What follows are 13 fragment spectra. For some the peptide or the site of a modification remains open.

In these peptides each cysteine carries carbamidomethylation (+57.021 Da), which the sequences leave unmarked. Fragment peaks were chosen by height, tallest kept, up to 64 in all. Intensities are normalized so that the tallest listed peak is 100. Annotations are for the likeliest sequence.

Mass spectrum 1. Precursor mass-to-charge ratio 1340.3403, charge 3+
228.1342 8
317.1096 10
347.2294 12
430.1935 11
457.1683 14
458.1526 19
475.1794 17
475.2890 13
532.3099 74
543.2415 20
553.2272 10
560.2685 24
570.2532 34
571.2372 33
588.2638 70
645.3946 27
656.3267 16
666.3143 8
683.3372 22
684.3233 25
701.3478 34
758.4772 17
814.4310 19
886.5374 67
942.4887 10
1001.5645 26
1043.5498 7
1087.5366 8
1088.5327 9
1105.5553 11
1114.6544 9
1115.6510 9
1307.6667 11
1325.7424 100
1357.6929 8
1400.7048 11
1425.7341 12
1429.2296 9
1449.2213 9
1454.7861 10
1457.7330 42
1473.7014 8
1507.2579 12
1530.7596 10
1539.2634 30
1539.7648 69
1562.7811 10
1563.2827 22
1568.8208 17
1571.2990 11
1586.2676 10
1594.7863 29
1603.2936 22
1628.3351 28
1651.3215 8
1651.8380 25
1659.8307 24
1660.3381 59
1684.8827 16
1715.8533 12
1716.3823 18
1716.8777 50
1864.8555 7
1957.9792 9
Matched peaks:
347.23 → y3
475.29 → y5
532.31 → y6
645.39 → y7
758.48 → y8
886.54 → y10
1001.56 → y11
1114.65 → y12
1325.74 → y14
1454.79 → y15
1568.82 → y16
1715.85 → y17
1957.98 → y19
1043.55 → y20^2+
1307.67 → y25^2+
1400.70 → y27^2+
1429.23 → y28^2+
1457.73 → y29^2+
1539.26 → y30^2+
1603.29 → y31^2+
1659.83 → y32^2+
1716.38 → y33^2+
475.18 → b5
588.26 → b6
701.35 → b7
814.43 → b8
942.49 → b9
1105.56 → b10
1425.73 → y29-64^2+
1449.22 → y29-17^2+
1507.26 → y30-64^2+
1530.76 → y30-17^2+
1571.30 → y31-64^2+
1594.79 → y31-17^2+
1651.32 → y32-17^2+
457.17 → b5-18
458.15 → b5-17
570.25 → b6-18
571.24 → b6-17
683.34 → b7-18
684.32 → b7-17
1087.54 → b10-18
1088.53 → b10-17
560.27 → a6
228.13 → internal NI
317.11 → internal SDN
430.19 → internal SDNI
1115.65 → y12 M+1
1539.76 → y30^2+ M+1
1651.84 → y32-17^2+ M+1
1660.34 → y32^2+ M+1
1716.88 → y33^2+ M+1
Best candidate: SASDNIIIQYGGSVNSNNVKELM(ox)NEPNIDGALIGGASLK
Est. probability: 0.99

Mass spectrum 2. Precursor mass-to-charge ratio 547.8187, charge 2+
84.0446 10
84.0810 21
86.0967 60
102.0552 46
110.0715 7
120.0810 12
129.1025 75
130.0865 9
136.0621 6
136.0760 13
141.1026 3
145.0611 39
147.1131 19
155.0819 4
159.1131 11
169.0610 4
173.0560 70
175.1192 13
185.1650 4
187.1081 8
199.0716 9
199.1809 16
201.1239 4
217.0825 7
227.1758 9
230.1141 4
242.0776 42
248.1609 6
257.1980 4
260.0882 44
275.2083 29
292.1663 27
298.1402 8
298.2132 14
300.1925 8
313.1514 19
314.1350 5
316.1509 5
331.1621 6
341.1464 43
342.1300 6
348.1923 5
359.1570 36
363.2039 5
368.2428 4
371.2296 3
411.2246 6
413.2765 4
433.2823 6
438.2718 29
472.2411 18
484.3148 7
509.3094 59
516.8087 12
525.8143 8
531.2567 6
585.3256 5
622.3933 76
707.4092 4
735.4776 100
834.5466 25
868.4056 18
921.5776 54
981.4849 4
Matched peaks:
147.11 → y1
275.21 → y2
438.27 → y3
509.31 → y4
622.39 → y5
735.48 → y6
368.24 → y6^2+
359.16 → b3
472.24 → b4
585.33 → b5
129.10 → y1-18
130.09 → y1-17
257.20 → y2-18
341.15 → b3-18
342.13 → b3-17
331.16 → a3
199.18 → internal II-28
227.18 → internal II
292.17 → internal YK
298.21 → internal IIA
348.19 → internal IAY
363.20 → internal AYK
84.08 → imm(K-17)
86.10 → imm(L/I)
136.08 → imm(Y)
Best candidate: N(deam)DKIIAYKK as its M+1 isotope
Est. probability: 0.99

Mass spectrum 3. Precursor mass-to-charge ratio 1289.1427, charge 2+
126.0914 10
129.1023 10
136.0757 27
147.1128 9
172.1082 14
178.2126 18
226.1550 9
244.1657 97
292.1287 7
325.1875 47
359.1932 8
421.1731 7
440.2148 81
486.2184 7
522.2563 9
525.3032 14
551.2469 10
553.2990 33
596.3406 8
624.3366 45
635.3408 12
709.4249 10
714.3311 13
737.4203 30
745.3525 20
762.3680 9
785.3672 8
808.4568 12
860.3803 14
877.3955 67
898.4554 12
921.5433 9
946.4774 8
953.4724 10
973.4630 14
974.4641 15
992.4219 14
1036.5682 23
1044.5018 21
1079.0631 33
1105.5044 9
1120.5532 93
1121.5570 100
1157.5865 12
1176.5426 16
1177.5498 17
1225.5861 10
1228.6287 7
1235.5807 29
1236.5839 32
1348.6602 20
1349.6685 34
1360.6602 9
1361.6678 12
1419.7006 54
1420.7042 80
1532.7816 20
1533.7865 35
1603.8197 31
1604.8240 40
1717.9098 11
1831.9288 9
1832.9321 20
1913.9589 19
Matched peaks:
147.11 → y1
244.17 → y2
359.19 → y3
522.26 → y4
635.34 → y5
1120.55 → y10
1235.58 → y11
1348.66 → y12
1419.70 → y13
1532.78 → y14
1603.82 → y15
1831.93 → y17
292.13 → b3
421.17 → b4
745.35 → b7
860.38 → b8
973.46 → b9
1044.50 → b10
1157.59 → b11
1228.63 → b12
129.10 → y1-18
226.16 → y2-18
325.19 → internal PGK(ac)
440.21 → internal PGK(ac)D
486.22 → internal PATSE
553.30 → internal PGK(ac)DI
624.34 → internal PGK(ac)DIA
126.09 → imm(K(ac)-17)
136.08 → imm(Y)
974.46 → b9 M+1
1121.56 → y10 M+1
1236.58 → y11 M+1
1349.67 → y12 M+1
1420.70 → y13 M+1
1533.79 → y14 M+1
1604.82 → y15 M+1
1832.93 → y17 M+1
Best candidate: AGYEPGK(ac)DIAIALDPATSELYDPK as its M+1 isotope
Est. probability: 0.85
Runners-up: (ac)-AGYEPGKDIAIALDPATSELYDPK as its M+1 isotope - 0.15
The peaks do not settle the modification site.

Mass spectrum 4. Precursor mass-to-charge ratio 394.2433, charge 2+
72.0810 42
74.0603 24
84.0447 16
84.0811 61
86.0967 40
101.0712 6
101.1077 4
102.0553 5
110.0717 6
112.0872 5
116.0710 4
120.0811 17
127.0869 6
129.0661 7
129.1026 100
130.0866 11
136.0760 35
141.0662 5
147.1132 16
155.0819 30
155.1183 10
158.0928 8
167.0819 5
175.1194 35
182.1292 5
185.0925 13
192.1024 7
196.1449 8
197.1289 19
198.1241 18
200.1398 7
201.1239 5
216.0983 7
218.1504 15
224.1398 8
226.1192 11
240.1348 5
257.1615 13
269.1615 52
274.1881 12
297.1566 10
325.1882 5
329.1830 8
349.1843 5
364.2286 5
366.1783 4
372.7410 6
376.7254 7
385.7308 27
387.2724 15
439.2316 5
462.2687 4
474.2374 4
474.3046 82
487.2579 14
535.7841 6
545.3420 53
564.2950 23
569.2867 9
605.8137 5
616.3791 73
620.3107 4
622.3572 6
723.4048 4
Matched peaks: none made
Best candidate: unknown

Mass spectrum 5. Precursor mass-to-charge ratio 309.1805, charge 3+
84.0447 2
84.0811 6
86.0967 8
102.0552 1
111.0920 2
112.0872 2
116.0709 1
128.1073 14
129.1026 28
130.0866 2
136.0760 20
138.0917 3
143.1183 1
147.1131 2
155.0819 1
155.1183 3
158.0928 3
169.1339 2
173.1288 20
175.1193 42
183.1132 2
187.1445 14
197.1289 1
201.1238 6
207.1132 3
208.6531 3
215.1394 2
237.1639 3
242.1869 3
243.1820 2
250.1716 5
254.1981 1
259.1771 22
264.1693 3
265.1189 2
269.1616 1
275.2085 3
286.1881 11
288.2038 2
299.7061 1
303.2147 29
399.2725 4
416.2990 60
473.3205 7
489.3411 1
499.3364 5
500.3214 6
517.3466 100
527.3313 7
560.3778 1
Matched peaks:
175.12 → y1
288.20 → y2
416.30 → y3
208.65 → y3^2+
517.35 → y4
259.18 → y4^2+
158.09 → y1-17
399.27 → y3-17
499.34 → y4-18
500.32 → y4-17
250.17 → y4-18^2+
242.19 → internal KI
84.08 → imm(K-17)
86.10 → imm(L/I)
112.09 → imm(R-17)
Best candidate: (ac)-DLHTKIR as its M+1 isotope
Est. probability: 0.90

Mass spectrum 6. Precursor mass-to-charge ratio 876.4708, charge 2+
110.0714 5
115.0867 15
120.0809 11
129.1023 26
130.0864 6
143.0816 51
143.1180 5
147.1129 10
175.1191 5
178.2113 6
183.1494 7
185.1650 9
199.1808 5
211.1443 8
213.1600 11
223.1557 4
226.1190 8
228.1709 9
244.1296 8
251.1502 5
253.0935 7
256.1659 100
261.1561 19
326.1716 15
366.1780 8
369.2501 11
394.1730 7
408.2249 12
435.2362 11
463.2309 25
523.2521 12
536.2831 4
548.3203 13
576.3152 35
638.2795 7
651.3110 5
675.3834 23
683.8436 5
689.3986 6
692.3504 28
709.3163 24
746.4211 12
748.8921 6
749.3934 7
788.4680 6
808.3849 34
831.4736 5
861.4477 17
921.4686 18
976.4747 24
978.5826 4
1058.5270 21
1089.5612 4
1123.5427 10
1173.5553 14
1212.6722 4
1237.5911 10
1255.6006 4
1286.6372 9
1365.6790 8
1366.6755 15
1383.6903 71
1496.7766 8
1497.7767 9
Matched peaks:
147.11 → y1
261.16 → y2
408.22 → y3
523.25 → y4
638.28 → y5
709.32 → y6
808.38 → y7
921.47 → y8
1058.53 → y9
1173.56 → y10
1286.64 → y11
1383.69 → y12
692.35 → y12^2+
1496.78 → y13
748.89 → y13^2+
129.10 → y1-18
130.09 → y1-17
244.13 → y2-17
1365.68 → y12-18
1366.68 → y12-17
183.15 → internal LP-28
185.17 → internal IV-28
211.14 → internal LP
213.16 → internal IV
223.16 → internal HI-28
251.15 → internal HI
253.09 → internal DH
326.17 → internal PLD
366.18 → internal LDH
463.23 → internal PLDH
576.32 → internal PLDHI
675.38 → internal PLDHIV
110.07 → imm(H)
120.08 → imm(F)
749.39 → y13^2+ M+1
1497.78 → y13 M+1
Best candidate: (ac)-VILPLDHIVADDFNK as its M+1 isotope
Est. probability: 0.99

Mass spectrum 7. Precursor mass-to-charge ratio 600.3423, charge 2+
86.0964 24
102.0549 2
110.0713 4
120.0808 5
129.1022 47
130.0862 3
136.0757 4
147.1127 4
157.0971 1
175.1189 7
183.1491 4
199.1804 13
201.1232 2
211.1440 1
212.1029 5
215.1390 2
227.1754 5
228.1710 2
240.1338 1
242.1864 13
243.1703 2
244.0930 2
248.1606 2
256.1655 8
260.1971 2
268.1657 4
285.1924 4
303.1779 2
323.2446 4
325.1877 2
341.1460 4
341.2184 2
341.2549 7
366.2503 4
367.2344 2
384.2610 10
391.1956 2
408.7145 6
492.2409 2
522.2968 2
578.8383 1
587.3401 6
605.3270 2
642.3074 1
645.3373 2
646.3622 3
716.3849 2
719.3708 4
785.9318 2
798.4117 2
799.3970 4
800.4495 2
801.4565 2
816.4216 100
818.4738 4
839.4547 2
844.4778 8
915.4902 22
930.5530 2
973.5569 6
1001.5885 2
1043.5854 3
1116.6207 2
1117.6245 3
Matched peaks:
175.12 → y1
391.20 → y3
492.24 → y4
605.33 → y5
719.37 → y6
816.42 → y7
408.71 → y7^2+
915.49 → y8
1043.59 → y9
522.30 → y9^2+
798.41 → y7-18
799.40 → y7-17
212.10 → internal PN
215.14 → internal LT
228.17 → internal KV
325.19 → internal PNL
642.31 → internal PNLTSE
86.10 → imm(L/I)
102.05 → imm(E)
Best candidate: (ac)-IKVPNLTSER as its M+1 isotope
Est. probability: 0.99

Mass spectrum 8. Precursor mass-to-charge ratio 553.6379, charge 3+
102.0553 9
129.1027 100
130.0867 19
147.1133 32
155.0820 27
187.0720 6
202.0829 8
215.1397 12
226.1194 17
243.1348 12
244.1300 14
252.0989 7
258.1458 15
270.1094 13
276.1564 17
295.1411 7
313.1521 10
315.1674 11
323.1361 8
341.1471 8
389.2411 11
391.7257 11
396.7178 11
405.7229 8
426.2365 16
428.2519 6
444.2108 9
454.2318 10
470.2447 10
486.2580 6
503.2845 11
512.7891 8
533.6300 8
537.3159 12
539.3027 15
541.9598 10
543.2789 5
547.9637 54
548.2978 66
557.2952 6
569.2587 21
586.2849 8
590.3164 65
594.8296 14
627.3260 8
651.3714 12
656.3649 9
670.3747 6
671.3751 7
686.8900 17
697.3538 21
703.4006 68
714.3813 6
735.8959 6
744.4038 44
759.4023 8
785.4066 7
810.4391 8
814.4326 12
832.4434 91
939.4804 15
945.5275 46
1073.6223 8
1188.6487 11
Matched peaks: none made
Best candidate: not identified

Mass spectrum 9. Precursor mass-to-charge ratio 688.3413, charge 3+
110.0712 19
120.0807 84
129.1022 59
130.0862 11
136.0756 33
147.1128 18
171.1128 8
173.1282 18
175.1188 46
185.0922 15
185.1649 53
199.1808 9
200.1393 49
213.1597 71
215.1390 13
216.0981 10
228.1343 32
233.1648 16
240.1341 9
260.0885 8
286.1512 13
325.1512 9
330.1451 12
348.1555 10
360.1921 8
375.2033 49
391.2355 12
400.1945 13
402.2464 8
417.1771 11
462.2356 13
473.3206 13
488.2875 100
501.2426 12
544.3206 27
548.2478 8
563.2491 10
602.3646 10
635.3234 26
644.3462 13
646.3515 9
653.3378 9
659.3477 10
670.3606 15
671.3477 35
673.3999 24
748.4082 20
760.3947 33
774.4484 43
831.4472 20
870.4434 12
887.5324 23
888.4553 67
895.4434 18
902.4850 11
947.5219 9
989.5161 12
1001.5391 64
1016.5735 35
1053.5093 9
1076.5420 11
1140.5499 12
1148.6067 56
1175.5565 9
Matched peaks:
147.11 → y1
391.24 → y3
488.29 → y4
635.32 → y5
748.41 → y6
895.44 → y7
1053.51 → y9
1140.55 → y10
213.16 → b2
544.32 → b5
129.10 → y1-18
130.09 → y1-17
831.45 → y7-64
902.49 → y8-64
989.52 → y9-64
1076.54 → y10-64
185.16 → a2
330.15 → internal PSY-18
348.16 → internal PSY
563.25 → internal PSYSQ
120.08 → imm(F)
136.08 → imm(Y)
Best candidate: VLFPSYSQSSAM(ox)IM(ox)PPFK as its M+1 isotope
Est. probability: 0.99

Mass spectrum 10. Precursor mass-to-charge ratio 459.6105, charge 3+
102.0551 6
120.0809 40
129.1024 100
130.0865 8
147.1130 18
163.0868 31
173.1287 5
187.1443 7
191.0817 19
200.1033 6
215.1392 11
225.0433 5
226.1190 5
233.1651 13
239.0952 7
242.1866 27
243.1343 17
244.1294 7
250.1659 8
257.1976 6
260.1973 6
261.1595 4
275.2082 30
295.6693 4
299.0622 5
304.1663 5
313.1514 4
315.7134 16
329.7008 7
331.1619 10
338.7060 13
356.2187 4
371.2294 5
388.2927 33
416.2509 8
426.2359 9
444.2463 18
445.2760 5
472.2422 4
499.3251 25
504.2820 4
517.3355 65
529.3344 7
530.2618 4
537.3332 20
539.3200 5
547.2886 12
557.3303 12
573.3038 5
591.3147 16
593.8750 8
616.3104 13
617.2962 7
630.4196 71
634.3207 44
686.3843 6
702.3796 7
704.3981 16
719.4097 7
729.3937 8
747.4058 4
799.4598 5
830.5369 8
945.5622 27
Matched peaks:
147.11 → y1
275.21 → y2
388.29 → y3
517.34 → y4
630.42 → y5
315.71 → y5^2+
830.54 → y7
945.56 → y8
537.33 → y9^2+
593.88 → y10^2+
129.10 → y1-18
130.09 → y1-17
257.20 → y2-18
499.33 → y4-18
250.17 → y4-18^2+
215.14 → internal LE-28
242.19 → internal IK
243.13 → internal LE
244.13 → internal KD
313.15 → internal KDS-18
331.16 → internal KDS
356.22 → internal ILE
371.23 → internal ELK
444.25 → internal IKDS
102.06 → imm(E)
120.08 → imm(F)
Best candidate: (ac)-FIKDSILELKK as its M+1 isotope
Est. probability: 0.90

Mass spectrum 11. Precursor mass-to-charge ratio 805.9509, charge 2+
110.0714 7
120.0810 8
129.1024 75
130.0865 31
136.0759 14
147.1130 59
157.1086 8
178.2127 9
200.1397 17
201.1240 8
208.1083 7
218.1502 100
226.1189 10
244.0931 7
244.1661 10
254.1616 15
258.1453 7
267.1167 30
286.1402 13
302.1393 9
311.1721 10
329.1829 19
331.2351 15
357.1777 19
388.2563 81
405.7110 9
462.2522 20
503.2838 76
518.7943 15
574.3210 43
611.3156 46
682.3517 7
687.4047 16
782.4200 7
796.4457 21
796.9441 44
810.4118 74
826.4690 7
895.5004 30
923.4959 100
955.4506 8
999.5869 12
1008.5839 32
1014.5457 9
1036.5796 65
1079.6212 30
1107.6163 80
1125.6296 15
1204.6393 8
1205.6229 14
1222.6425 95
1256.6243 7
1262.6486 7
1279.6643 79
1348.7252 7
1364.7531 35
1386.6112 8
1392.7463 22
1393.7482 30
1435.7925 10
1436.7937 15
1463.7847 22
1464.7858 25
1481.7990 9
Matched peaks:
147.11 → y1
218.15 → y2
331.24 → y3
388.26 → y4
503.28 → y5
574.32 → y6
687.40 → y7
999.59 → y10
254.16 → b2
611.32 → b5
682.35 → b6
810.41 → b7
405.71 → b7^2+
923.50 → b8
462.25 → b8^2+
1036.58 → b9
518.79 → b9^2+
1107.62 → b10
1222.64 → b11
1279.66 → b12
1392.75 → b13
1463.78 → b14
129.10 → y1-18
130.09 → y1-17
200.14 → y2-18
201.12 → y2-17
1435.79 → y14-18
1204.64 → b11-18
1205.62 → b11-17
1262.65 → b12-17
782.42 → a7
895.50 → a8
1008.58 → a9
1079.62 → a10
1364.75 → a13
796.45 → p-18^2+
796.94 → p-17^2+
244.09 → internal AN(deam)G
286.14 → internal N(deam)GI
357.18 → internal IAN(deam)G
1393.75 → b13 M+1
1436.79 → y14-18 M+1
1464.79 → b14 M+1
Best candidate: RPELDAQIIAN(deam)GIAK as its M+1 isotope
Est. probability: 0.99

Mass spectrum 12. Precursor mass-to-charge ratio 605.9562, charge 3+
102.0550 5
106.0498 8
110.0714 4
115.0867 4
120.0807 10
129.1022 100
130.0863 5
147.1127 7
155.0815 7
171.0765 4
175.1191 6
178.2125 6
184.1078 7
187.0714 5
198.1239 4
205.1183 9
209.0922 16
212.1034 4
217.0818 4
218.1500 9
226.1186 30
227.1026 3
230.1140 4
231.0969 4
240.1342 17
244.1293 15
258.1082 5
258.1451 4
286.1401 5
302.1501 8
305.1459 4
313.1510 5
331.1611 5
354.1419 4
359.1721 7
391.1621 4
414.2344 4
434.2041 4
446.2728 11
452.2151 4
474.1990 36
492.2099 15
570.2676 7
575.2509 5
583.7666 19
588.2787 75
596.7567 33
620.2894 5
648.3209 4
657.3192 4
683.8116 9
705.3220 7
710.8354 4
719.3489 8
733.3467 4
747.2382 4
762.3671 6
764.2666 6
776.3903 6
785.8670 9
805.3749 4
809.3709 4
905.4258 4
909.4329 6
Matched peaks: none made
Best candidate: not identified

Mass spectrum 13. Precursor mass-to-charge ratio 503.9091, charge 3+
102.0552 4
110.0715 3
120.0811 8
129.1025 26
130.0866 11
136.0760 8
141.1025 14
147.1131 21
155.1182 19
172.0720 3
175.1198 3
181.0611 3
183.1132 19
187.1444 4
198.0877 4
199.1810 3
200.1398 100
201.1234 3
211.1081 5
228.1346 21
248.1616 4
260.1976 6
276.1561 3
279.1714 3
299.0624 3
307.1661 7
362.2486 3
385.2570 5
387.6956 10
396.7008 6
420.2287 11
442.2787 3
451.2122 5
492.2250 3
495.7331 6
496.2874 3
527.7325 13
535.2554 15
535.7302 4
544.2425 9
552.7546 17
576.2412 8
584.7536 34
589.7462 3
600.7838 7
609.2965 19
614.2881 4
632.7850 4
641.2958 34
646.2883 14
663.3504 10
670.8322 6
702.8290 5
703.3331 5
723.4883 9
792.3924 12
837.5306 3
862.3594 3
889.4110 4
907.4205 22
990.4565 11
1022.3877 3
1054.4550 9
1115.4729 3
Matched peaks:
147.11 → y1
260.20 → y2
420.23 → y3
535.26 → y4
663.35 → y5
792.39 → y6
396.70 → y6^2+
907.42 → y7
1054.46 → y8
527.73 → y8^2+
584.75 → y9^2+
641.30 → y10^2+
228.13 → b2
129.10 → y1-18
130.09 → y1-17
387.70 → y6-18^2+
889.41 → y7-18
990.46 → y8-64
495.73 → y8-64^2+
552.75 → y9-64^2+
576.24 → y9-17^2+
609.30 → y10-64^2+
632.79 → y10-17^2+
211.11 → b2-17
200.14 → a2
102.06 → imm(E)
Best candidate: NILNM(ox)DEKDCLK as its M+1 isotope
Est. probability: 0.99

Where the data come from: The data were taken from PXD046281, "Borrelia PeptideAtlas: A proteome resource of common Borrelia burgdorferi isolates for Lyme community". Species of origin: Borreliella burgdorferi. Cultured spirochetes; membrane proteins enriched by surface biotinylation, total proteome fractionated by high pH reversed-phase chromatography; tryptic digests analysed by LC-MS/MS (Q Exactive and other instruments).